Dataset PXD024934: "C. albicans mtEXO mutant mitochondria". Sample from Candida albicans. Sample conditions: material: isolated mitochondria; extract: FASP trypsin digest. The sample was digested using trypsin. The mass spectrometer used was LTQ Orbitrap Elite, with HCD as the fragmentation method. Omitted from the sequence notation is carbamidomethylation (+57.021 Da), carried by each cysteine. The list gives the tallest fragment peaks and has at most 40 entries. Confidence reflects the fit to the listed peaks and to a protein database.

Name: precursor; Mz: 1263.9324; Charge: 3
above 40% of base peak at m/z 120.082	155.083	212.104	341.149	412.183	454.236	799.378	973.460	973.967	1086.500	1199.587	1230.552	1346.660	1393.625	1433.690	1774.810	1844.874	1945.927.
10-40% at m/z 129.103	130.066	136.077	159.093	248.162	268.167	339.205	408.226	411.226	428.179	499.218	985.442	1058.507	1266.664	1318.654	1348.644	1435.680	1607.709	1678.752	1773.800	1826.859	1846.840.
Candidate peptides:
1. RVEQNGDWTLFSPNEAPGLADVYGDEFEELYTK - 90%
Molecular formula: C170H245N41O58 | Monoisotopic mass: 3788.7482 Da | Protein's organism: Candida albicans | Measured neutral mass: 3788.775 Da | Residues whose order the peaks leave open: R1-D7, P13-E15, P17-L19, D21-V22, G24-D25, E26-L30, T32-K33
Fragment ions: 120.082 (immonium F); 129.103 (y1-H2O); 136.077 (immonium Y); 155.083 (internal PG); 159.093 (immonium W); 212.104 (internal PN); 248.162 (y2); 268.167 (internal PGL); 339.205 (internal APGL); 341.149 (internal PNE); 411.226 (y3); 412.183 (internal PNEA); 428.179 (internal SPNE); 799.378 (b7); 973.460 (y17^2+); 973.967 (y17^2+ isotope); 985.442 (b8); 1058.507 (y8); 1086.500 (b9); 1199.587 (b10); 1230.552 (y10); 1318.654 (a11); 1346.660 (b11); 1393.625 (y11); 1433.690 (b12); 1607.709 (y13); 1678.752 (y14); 1773.800 (b15); 1774.810 (y15-NH3); 1826.859 (b16-H2O); 1844.874 (b16); 1945.927 (y17)